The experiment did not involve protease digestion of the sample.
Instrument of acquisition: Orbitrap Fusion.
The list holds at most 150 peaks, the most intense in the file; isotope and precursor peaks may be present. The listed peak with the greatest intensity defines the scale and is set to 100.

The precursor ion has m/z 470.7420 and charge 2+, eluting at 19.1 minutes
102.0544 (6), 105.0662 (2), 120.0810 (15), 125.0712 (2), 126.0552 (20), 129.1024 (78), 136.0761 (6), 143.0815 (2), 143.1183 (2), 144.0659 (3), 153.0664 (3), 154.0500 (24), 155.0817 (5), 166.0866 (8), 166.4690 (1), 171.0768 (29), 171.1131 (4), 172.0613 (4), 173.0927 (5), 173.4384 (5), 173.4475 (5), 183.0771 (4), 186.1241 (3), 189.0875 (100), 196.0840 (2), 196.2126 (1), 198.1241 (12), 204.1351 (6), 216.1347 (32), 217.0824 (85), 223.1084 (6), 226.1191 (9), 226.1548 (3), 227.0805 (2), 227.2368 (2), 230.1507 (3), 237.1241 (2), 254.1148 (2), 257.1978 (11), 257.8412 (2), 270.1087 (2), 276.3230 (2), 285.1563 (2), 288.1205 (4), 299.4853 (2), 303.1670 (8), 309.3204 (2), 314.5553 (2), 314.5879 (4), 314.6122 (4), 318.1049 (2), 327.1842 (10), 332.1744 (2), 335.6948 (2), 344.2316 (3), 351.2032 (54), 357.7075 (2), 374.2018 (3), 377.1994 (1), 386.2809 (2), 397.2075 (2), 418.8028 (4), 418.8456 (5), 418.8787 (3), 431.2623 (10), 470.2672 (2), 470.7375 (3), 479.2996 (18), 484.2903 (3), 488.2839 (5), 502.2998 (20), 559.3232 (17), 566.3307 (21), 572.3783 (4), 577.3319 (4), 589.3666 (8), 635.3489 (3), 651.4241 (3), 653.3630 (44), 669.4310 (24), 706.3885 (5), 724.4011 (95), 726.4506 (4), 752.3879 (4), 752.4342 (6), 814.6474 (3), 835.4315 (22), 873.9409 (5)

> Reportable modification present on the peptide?
Negative.

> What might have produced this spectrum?
#1 SEASSKKGF, 99%

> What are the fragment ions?
- 166.09: y1 +F
- 223.11: y2 +G
- 351.20: y3 +K
- 479.30: y4 +K
- 566.33: y5 +S
- 653.36: y6 +S
- 327.18: y6(2+)
- 724.40: y7 +A
- 217.08: b2 +SE
- 288.12: b3 +A
- 635.35: y6-H2O
- 706.39: y7-H2O
- 835.43: y8-H2O
- 270.11: b3-H2O
- 189.09: a2
- 186.12: KG internal
- 198.12: SK-H2O internal
- 216.13: SK internal
- 257.20: KK internal
- 285.16: SSK-H2O internal
- 303.17: SSK internal
- 344.23: SKK internal
- 374.20: ASSK internal
- 431.26: SSKK internal
- 102.05: E immonium
- 120.08: F immonium

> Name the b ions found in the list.
b2 and b3.

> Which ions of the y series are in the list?
y1, y2, y3, y4, y5, y6 and y7.